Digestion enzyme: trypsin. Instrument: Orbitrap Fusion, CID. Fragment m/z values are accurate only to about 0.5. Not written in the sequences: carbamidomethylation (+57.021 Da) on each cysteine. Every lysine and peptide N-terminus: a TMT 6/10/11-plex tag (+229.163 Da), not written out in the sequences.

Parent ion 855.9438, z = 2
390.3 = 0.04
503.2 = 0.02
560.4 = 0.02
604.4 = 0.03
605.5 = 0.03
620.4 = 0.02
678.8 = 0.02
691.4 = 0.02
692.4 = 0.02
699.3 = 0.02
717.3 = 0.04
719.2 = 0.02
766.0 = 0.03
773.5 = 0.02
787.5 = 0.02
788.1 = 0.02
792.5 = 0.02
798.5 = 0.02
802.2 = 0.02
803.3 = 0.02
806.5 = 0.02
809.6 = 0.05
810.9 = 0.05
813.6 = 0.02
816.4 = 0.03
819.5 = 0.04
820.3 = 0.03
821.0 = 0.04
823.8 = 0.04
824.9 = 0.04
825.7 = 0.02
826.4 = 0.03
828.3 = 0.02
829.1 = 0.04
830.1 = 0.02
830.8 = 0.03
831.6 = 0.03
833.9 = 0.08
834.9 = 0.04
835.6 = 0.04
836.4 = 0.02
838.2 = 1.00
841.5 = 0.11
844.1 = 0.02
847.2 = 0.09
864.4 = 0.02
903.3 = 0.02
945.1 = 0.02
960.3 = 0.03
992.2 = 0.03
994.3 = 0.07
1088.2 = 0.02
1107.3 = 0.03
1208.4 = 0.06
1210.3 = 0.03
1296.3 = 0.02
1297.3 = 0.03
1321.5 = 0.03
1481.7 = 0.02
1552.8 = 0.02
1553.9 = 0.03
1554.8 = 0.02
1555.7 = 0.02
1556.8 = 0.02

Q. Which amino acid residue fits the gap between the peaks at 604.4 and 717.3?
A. Observed 112.9, residue mass 113.1, matched to leucine or isoleucine (L/I).

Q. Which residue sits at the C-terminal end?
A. Arginine (R).

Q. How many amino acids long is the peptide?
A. Its length is 12 residues.

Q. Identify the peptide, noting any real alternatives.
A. CITLFQNNTTNR (confidence 0.99)

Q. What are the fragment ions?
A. 604.4 = b3 | 699.3 = b4-H2O | 717.3 = b4 | 829.1 = y7-H2O | 830.1 = y7-H2O isotope | 864.4 = b5 | 994.3 = y8 | 1208.4 = y10

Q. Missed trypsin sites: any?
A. No, none.